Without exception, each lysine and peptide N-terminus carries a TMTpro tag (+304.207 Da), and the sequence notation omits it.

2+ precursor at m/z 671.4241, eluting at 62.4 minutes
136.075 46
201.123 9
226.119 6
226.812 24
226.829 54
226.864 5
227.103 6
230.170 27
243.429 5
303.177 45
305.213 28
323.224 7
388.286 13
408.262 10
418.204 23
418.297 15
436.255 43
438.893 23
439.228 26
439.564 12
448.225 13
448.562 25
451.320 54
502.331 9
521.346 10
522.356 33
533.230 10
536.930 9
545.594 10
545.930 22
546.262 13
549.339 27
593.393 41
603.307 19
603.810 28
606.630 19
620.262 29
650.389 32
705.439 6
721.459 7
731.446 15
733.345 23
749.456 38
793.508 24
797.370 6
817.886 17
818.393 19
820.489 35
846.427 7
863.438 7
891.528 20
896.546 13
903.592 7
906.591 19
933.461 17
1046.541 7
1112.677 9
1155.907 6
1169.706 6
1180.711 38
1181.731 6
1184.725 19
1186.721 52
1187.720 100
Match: MITVAAK
Estimated confidence: firm, 99%
Mods: only the fixed ones | Formula: C48[13C]14H110N10[15N]4O15S | Calculated monoisotopic mass: 1340.8347 Da | Precursor error: -0.8 ppm | Backbone bonds with an ion: 6 of 6 | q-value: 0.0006 | Neutral mass: 1340.834 Da
Peaks accounted for:
mz,ion
451.320,y1+
522.356,y2+
593.393,y3+
793.508,y5+
906.591,y6+
436.255,b1+
549.339,b2+
650.389,b3+
749.456,b4+
820.489,b5+
891.528,b6+
731.446,b4-H2O+
408.262,a1+
521.346,a2+
721.459,a4+
305.213,whole tag
Likely co-fragmented peptide: LSDQDREGHYEISLLSDDGAR [z=4] - y3+ 303.177, y4+ 418.204, y5+ 533.230, y6+ 620.262, y7+ 733.345, y8+ 846.427, b5+ 863.438, y9+ 933.461, y10+ 1046.541

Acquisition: Proteins were proteolysed with trypsin. Measurements were performed with Orbitrap Fusion Lumos as the instrument.